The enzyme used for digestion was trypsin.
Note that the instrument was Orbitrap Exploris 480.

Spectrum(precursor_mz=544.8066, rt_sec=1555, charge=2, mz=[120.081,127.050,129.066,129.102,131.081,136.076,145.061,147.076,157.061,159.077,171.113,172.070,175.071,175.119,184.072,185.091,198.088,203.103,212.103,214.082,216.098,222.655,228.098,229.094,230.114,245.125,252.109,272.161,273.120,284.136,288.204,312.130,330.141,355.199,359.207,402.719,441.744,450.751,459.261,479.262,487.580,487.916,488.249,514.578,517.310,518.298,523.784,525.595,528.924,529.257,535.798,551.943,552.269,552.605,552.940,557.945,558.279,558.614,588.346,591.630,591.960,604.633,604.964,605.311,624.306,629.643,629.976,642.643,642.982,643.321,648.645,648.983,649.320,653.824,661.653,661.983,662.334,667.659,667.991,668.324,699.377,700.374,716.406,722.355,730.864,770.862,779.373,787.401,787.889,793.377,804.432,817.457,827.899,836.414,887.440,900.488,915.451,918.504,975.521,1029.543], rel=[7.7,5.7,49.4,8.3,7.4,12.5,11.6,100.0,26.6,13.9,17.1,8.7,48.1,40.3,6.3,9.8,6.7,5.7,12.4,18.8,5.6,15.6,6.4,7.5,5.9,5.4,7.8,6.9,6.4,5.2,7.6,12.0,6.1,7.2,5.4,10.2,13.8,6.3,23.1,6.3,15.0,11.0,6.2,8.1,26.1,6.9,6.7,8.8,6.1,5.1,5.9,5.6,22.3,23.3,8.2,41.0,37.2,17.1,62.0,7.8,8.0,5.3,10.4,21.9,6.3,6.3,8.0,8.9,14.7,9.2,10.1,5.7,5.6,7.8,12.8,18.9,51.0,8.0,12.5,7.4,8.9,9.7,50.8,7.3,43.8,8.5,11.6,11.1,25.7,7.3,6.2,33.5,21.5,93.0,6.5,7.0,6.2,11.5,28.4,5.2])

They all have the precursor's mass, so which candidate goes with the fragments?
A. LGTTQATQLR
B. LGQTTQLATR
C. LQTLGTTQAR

It is A, LGTTQATQLR.

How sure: 0.99
Fragment assignments:
171.113,b2
175.119,y1
272.161,b3
288.204,y2
355.199,b4-H2O
450.751,y8-H2O++
479.262,y9-H2O++
517.310,y4
535.798,precursor-H2O++
588.346,y5
699.377,y6-NH3
716.406,y6
817.457,y7
900.488,y8-H2O
918.504,y8
975.521,y9